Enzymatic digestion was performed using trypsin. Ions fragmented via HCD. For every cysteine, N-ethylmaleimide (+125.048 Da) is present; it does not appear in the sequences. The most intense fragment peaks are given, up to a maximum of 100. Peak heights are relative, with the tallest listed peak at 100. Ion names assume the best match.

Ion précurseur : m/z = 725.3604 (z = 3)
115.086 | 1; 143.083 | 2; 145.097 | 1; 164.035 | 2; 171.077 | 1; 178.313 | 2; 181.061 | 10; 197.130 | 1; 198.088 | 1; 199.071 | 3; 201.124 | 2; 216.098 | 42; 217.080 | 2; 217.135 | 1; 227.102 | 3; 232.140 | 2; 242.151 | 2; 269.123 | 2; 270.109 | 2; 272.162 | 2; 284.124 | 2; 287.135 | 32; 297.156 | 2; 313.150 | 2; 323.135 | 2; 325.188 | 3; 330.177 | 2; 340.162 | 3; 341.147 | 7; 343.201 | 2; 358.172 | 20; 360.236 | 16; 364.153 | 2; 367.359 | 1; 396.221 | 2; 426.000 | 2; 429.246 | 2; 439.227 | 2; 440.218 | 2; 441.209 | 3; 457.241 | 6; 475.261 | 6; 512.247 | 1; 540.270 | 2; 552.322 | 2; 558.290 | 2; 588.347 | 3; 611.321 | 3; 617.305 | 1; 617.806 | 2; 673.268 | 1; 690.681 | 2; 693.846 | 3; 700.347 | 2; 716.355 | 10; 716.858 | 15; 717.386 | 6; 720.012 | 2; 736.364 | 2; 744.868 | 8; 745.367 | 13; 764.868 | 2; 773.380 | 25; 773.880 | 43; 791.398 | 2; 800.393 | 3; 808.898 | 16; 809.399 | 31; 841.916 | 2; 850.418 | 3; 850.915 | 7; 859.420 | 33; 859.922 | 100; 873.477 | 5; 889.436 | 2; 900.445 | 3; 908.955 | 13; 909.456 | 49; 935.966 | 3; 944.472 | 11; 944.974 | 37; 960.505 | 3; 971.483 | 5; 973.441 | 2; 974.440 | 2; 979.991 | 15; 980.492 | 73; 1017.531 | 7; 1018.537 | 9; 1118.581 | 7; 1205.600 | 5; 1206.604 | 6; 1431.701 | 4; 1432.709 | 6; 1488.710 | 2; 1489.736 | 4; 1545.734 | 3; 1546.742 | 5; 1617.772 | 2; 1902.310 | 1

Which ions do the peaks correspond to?
y3 360.236, y4 475.261, y5 588.347, y6 717.386, y8 873.477, y9 960.505, y10 1017.531, y11 1118.581, y12 1205.600, y14 1431.701, y14++ 716.355, y15 1488.710, y15++ 744.868, y16 1545.734, y16++ 773.380, y17++ 808.898, y18++ 859.420, y19++ 908.955, y20++ 944.472, y21++ 979.991, b2 216.098, b3 287.135, b4 358.172, b5 457.241, b6 558.290, y15-NH3++ 736.364, y16-NH3++ 764.868, y17-NH3++ 800.393, y18-H2O++ 850.418, y18-NH3++ 850.915, y19-NH3++ 900.445, y20-NH3++ 935.966, y21-NH3++ 971.483, b2-H2O 198.088, b2-NH3 199.071, b3-H2O 269.123, b3-NH3 270.109, b4-H2O 340.162, b4-NH3 341.147, b5-H2O 439.227, b5-NH3 440.218, b6-H2O 540.270, b7-H2O 611.321, a4 330.177, a5 429.246, AA-CO internal 115.086, AA internal 143.083, VT internal 201.124, ES internal 217.080, PE internal 227.102, AAV internal 242.151, AVT internal 272.162, GPE internal 284.124, y14++ 13C 716.858, y15++ 13C 745.367, y16++ 13C 773.880, y10 13C 1018.537, y12 13C 1206.604, y14 13C 1432.709, y16 13C 1546.742

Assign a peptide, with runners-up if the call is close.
{"SQAAVTAGGPESTGSGVEIDGRK": "confident, 99%"}